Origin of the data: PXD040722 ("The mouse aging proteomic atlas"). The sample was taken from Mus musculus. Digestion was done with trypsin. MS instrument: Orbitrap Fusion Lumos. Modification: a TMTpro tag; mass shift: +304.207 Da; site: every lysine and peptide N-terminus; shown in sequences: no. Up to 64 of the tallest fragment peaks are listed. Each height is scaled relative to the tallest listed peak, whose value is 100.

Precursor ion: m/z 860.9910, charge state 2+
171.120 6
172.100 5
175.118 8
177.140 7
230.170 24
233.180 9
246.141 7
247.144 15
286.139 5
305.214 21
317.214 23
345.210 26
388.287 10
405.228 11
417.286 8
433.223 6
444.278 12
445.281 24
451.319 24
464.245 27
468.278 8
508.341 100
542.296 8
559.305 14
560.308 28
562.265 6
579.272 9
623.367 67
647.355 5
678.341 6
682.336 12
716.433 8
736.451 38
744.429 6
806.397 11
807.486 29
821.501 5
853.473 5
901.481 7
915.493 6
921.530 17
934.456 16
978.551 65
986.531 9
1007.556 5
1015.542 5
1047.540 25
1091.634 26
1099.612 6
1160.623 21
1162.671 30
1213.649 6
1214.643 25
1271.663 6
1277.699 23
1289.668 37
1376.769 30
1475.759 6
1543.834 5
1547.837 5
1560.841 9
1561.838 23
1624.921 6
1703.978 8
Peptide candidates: {"YAVFDLAEGK": "90%"}
Modifications: only the fixed ones
Formula: C68[13C]14H127N13[15N]4O22
Monoisotopic mass: 1719.9693 Da
Backbone bonds with an ion: 5 of 9
From protein: Myomesin 2 (Myom2, Q14BI5)
Residues: 570-579
Protein's organism: Mus musculus
Neutral mass: 1719.967 Da
Residues whose order the peaks leave open: A2-V3, F4-D5, L6-E8
Identified fragments: 305.214: intact tag | 451.319: y1 | 468.278: b1 | 508.341: y2 | 542.296: y7++ | 821.501: y5 | 1213.649: b8